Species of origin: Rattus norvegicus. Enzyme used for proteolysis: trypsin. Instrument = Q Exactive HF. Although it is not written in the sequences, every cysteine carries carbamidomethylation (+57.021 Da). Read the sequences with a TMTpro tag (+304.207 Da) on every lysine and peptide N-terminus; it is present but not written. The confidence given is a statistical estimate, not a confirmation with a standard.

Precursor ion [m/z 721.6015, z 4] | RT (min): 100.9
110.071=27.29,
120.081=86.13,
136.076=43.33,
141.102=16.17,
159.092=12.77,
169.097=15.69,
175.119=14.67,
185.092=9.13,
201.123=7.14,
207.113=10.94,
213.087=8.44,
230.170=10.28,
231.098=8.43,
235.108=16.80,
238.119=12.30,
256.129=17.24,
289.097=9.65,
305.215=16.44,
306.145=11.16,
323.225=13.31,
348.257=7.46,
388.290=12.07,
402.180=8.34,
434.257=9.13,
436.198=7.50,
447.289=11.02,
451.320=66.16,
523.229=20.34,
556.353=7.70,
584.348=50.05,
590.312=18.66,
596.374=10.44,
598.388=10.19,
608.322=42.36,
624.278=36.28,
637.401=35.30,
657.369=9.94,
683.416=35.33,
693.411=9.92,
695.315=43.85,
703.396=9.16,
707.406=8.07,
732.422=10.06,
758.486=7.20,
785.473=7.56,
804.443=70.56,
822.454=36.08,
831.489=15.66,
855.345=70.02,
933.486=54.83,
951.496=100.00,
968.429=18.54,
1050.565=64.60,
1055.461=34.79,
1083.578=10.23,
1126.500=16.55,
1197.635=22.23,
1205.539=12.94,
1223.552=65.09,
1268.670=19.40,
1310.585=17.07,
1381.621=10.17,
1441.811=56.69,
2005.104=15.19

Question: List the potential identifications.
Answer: ESSLTEVFAYAASPASLCATSTCR - firm, 99%

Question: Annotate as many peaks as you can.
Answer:
120.08,imm(F)
136.08,imm(Y)
141.10,internal PA-CO
169.10,internal PA
175.12,y(1)
185.09,internal SP
201.12,internal SL
207.11,internal AY-CO
213.09,internal TE-H2O
231.10,internal TE
235.11,internal AY
238.12,internal ASP-H2O
256.13,internal ASP
305.22,whole tag
306.15,internal AYA
434.26,b(1)
436.20,y(3)
523.23,y(4)
590.31,b(3)-H2O
608.32,b(3)
624.28,y(5)
695.32,y(6)
703.40,b(4)-H2O
804.44,b(5)-H2O
822.45,b(5)
855.35,y(7)
933.49,b(6)-H2O
951.50,b(6)
968.43,y(8)
1050.57,b(7)
1055.46,y(9)
1126.50,y(10)
1197.64,b(8)
1205.54,y(11)-H2O
1223.55,y(11)
1268.67,b(9)
1310.59,y(12)
1381.62,y(13)